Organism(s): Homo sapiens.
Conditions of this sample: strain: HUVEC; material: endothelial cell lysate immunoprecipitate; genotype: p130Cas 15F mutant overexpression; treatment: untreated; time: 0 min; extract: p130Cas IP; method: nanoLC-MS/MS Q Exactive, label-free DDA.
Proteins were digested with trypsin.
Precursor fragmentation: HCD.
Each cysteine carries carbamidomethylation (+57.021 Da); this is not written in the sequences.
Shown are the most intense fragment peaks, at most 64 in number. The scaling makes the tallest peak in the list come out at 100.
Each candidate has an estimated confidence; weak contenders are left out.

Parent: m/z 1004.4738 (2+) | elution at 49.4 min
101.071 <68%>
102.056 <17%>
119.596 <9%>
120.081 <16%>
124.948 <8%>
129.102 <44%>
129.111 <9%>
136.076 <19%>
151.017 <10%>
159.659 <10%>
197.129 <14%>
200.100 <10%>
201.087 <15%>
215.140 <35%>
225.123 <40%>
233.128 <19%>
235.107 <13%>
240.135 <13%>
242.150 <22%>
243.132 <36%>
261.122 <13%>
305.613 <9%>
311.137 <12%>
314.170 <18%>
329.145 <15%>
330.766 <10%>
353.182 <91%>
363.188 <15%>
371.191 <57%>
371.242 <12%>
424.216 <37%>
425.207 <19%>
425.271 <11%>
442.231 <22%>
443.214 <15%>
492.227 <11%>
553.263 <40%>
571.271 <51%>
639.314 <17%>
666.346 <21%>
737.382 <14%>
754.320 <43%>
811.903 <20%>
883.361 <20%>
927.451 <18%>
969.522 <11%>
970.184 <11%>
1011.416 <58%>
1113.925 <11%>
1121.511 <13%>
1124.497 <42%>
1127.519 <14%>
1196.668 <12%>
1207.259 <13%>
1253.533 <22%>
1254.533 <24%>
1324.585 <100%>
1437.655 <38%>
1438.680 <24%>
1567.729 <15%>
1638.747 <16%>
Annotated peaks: imm Q at 101.07, a1 at 102.06, imm F at 120.08, y1-H2O at 129.10, int QA at 200.10, int AQ(+0.98) at 201.09, a2 at 215.14, b2-H2O at 225.12, int LQ at 242.15, b2 at 243.13, int AQ(+0.98)I at 314.17, int QAQ(+0.98) at 329.15, b3-H2O at 353.18, y3 at 363.19, b3 at 371.19, b4-H2O at 424.22, b4-NH3 at 425.21, b4 at 442.23, int Q(+0.98)IAE at 443.21, y4 at 492.23, b5-H2O at 553.26, b5 at 571.27, b6-H2O at 666.35, b7-H2O at 737.38, y6 at 754.32, y7 at 883.36, y8 at 1011.42, y9 at 1124.50, y10 at 1253.53, y10 13C at 1254.53, y11 at 1324.59, y12 at 1437.66
First choice: ELQAQ(+0.98)IAELQEDFESEK, confident, 99%
PTMs: deamidation on Q5; Theoretical neutral mass: 2006.9320 Da; Error: +0.5 ppm; Intensity explained: 74%; Backbone bonds with an ion: 12 of 16; Precursor neutral mass: 2006.933 Da; Order taken from the database: E1-L2, D12-F13, S15-K17